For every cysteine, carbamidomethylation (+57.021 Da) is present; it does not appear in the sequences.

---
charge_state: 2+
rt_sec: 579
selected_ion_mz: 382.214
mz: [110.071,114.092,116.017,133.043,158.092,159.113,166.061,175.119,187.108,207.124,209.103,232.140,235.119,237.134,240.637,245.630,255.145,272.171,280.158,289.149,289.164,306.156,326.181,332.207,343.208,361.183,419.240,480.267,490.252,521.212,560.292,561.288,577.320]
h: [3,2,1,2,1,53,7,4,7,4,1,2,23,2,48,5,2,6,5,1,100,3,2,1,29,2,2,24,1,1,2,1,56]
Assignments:
175.119  y1 +R
272.171  y2 +P
343.208  y3 +A
480.267  y4 +H
240.637  y4++
577.320  y5 +P
289.164  y5++
187.108  b2 +SV
158.092  y1-NH3
255.145  y2-NH3
326.181  y3-NH3
560.292  y5-NH3
159.113  a2
207.124  internal PH-CO
209.103  internal HA
235.119  internal PH
306.156  internal PHA
110.071  immonium H
Likeliest peptide: SVPHAPR
Posterior probability: 0.99
Modifications: none
Elemental formula: C33H54N12O9
Intensity explained: 91%
Bonds covered: 5 of 6
Taxon: Phaffia rhodozyma
Order not shown by the fragments: S1-V2

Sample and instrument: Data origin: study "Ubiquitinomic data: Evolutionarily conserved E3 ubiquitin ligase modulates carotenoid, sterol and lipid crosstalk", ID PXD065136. The biological material was derived from Phaffia rhodozyma. Conditions of this sample: strain: CBS 6938; material: cells; time: 12 h culture; extract: K-ε-GG ubiquitin remnant peptide enrichment. Protein digestion was performed with trypsin. How were the spectra acquired? On Q Exactive HF-X, using HCD.